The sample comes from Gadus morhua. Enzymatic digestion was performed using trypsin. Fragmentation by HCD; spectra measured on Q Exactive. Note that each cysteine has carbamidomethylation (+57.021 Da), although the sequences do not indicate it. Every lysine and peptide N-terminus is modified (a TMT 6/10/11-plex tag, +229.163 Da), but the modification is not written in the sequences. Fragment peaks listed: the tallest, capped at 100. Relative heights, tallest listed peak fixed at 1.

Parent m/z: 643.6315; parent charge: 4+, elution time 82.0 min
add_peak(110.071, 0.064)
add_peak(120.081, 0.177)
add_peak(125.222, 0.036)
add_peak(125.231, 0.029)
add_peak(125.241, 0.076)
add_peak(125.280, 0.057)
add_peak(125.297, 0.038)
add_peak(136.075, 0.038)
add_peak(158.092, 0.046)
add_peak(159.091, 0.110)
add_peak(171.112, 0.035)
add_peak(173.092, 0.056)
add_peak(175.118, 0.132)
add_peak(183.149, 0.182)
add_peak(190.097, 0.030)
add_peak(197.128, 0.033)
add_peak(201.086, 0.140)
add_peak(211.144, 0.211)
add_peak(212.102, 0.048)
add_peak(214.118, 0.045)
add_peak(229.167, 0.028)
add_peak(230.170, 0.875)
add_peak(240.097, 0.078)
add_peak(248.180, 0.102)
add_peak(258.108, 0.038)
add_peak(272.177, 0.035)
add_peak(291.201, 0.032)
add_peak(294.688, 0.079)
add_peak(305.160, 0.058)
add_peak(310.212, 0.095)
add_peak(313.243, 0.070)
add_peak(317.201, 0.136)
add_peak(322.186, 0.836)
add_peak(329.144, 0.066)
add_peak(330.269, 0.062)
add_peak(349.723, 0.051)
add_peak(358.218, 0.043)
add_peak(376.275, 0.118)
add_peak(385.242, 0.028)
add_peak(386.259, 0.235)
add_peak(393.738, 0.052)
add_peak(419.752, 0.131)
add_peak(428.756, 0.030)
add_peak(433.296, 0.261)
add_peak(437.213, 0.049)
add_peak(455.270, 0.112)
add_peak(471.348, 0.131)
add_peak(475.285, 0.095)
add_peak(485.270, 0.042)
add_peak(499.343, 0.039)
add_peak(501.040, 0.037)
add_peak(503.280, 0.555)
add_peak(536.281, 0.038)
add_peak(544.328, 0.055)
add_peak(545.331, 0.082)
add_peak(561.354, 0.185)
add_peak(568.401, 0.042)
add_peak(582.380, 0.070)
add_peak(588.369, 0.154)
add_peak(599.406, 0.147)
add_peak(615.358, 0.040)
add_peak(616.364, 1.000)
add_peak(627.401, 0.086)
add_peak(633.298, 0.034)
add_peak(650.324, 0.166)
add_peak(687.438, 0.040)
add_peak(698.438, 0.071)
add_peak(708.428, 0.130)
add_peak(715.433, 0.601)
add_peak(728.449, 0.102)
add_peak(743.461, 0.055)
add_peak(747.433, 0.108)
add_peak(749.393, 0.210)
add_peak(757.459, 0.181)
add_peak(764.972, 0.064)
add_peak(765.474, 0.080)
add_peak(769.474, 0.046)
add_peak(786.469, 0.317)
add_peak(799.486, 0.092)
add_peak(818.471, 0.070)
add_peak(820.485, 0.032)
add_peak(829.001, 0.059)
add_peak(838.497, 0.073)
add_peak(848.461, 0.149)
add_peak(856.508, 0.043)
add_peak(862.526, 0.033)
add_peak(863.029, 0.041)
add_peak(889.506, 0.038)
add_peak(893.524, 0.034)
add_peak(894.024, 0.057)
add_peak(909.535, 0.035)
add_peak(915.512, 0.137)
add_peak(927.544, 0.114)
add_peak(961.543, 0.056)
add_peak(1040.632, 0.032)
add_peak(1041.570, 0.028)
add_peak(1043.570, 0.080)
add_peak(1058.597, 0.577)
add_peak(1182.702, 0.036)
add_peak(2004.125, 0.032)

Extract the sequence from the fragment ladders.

The 4+ precursor ion, m/z 643.6315, has neutral mass 2570.497 Da.

y-ion series, C-terminus onward, starting at 19.018 (water plus a proton):
y1 175.118: +156.100 = R
y2 322.186: +147.068 = F
y3 437.213: +115.027 = D
y4 536.281: +99.068 = V
y5 650.324: +114.043 = N
y6 749.393: +99.069 = V
y7 848.461: +99.068 = V
y8 961.543: +113.082 = L/I
y9 1058.597: +97.054 = P
Difference between MH+ and the last y ion: 1512.91 = a gap (residues unknown)

The b series is read from the N-terminus and starts from a proton (1.007):
b1 317.201: +316.194 = S with the terminal +229.16
b2 503.280: +186.079 = W
b3 616.364: +113.084 = L/I
b4 715.433: +99.069 = V
b5 786.469: +71.036 = A
b6 915.512: +129.043 = E
b7 1043.570: +128.058 = Q

Given the precursor mass, the b ion at 1043.570 and the y ion at 1058.597 break bonds that are 470.34 apart: a gap, perhaps K(+229.16) + L/I

The steps fix SWLVAEQ[470.34]PLVVNVDFR, where a mass stands for residues that they leave open. L = Leu or Ile.

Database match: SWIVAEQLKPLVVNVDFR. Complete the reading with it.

Gap 470.34 -> LK(tmt) (470.342)
Whole peptide: calculated 2570.499 Da, measured 2570.497.

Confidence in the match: confident
Explained peaks: [(120.081, "immonium F"), (158.092, "y(1)-NH3"), (159.091, "immonium W"), (171.112, "int. VA"), (173.092, "int. AE-CO"), (175.118, "y(1)"), (183.149, "int. PL-CO"), (201.086, "int. AE"), (211.144, "int. PL"), (214.118, "int. VN"), (230.170, "cleaved tag"), (240.097, "int. EQ-H2O"), (258.108, "int. EQ"), (305.160, "y(2)-NH3"), (310.212, "int. PLV"), (317.201, "b(1)"), (322.186, "y(2)"), (329.144, "int. AEQ"), (437.213, "y(3)"), (471.348, "int. LK"), (475.285, "a(2)"), (485.270, "b(2)-H2O"), (503.280, "b(2)"), (536.281, "y(4)"), (568.401, "int. LKP"), (588.369, "a(3)"), (599.406, "int. QLK"), (616.364, "b(3)"), (633.298, "y(5)-NH3"), (650.324, "y(5)"), (687.438, "a(4)"), (708.428, "y(10)++"), (715.433, "b(4)"), (728.449, "int. EQLK"), (749.393, "y(6)"), (757.459, "b(9)++"), (764.972, "y(11)++"), (765.474, "y(11)++ 13C"), (786.469, "b(5)"), (820.485, "y(12)-NH3++"), (829.001, "y(12)++"), (848.461, "y(7)"), (862.526, "b(11)++"), (863.029, "b(11)++ 13C"), (893.524, "y(13)++"), (894.024, "y(13)++ 13C"), (915.512, "b(6)"), (961.543, "y(8)"), (1041.570, "y(9)-NH3"), (1043.570, "b(7)"), (1058.597, "y(9)")]